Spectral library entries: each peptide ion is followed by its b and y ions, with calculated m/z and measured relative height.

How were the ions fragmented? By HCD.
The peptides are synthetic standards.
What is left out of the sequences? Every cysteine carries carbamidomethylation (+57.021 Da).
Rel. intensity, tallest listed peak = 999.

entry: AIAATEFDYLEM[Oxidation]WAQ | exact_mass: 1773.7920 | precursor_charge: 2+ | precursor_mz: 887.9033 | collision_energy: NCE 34
peak_mz intensity annotation
147.076 999 y(1)+
185.128 481 b(2)+
218.114 473 y(2)+
256.166 486 b(3)+
327.203 104 b(4)+
404.193 111 y(3)+
428.250 74 b(5)+
551.228 74 y(4)+
557.293 100 b(6)+
704.361 47 b(7)+
819.388 109 b(8)+
982.452 164 b(9)+
1095.536 52 b(10)+
1224.578 49 b(11)+

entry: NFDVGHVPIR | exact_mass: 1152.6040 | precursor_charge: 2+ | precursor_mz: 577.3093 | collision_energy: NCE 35
peak_mz intensity annotation
175.119 254 y(1)+
262.119 448 b(2)+
288.203 30 y(2)+
311.195 131 y(5)++
339.706 161 y(6)++
377.146 356 b(3)+
385.256 855 y(3)+
389.240 161 y(7)++
446.754 129 y(8)++
476.214 10 b(4)+
484.324 398 y(4)+
520.288 127 y(9)++
533.235 10 b(5)+
621.383 280 y(5)+
670.294 123 b(6)+
678.405 999 y(6)+
769.363 69 b(7)+
777.473 478 y(7)+
892.500 755 y(8)+
1039.568 35 y(9)+

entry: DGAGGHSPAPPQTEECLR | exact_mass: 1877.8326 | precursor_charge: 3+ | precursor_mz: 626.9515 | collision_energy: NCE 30
peak_mz intensity annotation
173.056 63 b(2)+
175.119 91 y(1)+
244.093 45 b(3)+
288.203 18 y(2)+
340.143 19 b(8)++
375.662 41 b(9)++
424.188 208 b(10)++
448.234 76 y(3)+
472.715 63 b(11)++
495.195 98 b(6)+
516.743 181 y(8)++
565.269 777 y(9)++
577.276 147 y(4)+
582.227 191 b(7)+
679.279 51 b(8)+
706.319 149 y(5)+
750.317 999 b(9)+
807.367 387 y(6)+
818.381 24 y(15)++
847.369 46 b(10)+
935.425 130 y(7)+
1032.478 408 y(8)+
1129.531 33 y(9)+